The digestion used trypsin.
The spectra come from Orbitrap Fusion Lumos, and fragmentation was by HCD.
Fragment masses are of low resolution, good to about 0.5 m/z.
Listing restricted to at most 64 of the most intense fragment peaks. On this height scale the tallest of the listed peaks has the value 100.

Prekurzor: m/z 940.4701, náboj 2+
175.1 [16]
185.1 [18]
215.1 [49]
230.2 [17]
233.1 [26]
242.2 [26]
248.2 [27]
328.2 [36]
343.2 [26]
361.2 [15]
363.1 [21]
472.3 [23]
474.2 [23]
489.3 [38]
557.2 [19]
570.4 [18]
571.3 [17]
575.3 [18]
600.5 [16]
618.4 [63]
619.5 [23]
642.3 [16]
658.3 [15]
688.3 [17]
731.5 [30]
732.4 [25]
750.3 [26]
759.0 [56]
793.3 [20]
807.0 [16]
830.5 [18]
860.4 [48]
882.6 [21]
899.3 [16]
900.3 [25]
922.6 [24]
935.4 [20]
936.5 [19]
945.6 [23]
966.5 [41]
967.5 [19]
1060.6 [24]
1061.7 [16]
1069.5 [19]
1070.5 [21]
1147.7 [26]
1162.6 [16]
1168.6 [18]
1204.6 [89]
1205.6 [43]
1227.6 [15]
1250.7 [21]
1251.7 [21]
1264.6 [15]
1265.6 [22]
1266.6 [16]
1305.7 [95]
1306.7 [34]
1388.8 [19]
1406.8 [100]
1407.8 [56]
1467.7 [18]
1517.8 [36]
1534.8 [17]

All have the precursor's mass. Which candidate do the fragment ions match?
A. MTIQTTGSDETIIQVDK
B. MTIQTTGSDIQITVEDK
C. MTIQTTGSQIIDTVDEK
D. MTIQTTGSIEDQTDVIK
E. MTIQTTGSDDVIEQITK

E
Tally of matched b and y ions: 13 for A, 11 for B, 10 for C, 9 for D and 17 for E.

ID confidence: high
Assignments:
y2 +TK: 248.2
y3 +I: 361.2
y4 +Q: 489.3
y5 +E: 618.4
y6 +I: 731.5
y7 +V: 830.5
y8 +D: 945.6
y9 +D: 1060.6
y10 +S: 1147.7
y11 +G: 1204.6
y12 +T: 1305.7
y13 +T: 1406.8
y14 +Q: 1534.8
b2 +MT: 233.1
b4 +IQ: 474.2
b5 +T: 575.3
b9: 935.4
y2-18: 230.2
y3-18: 343.2
y4-17: 472.3
y14-17: 1517.8
y14-18^2: 759.0
b2-18: 215.1
b3-18: 328.2
b5-18: 557.2
b6-18: 658.3
y5+i: 619.5
y9+i: 1061.7
y11+i: 1205.6
y12+i: 1306.7
y13+i: 1407.8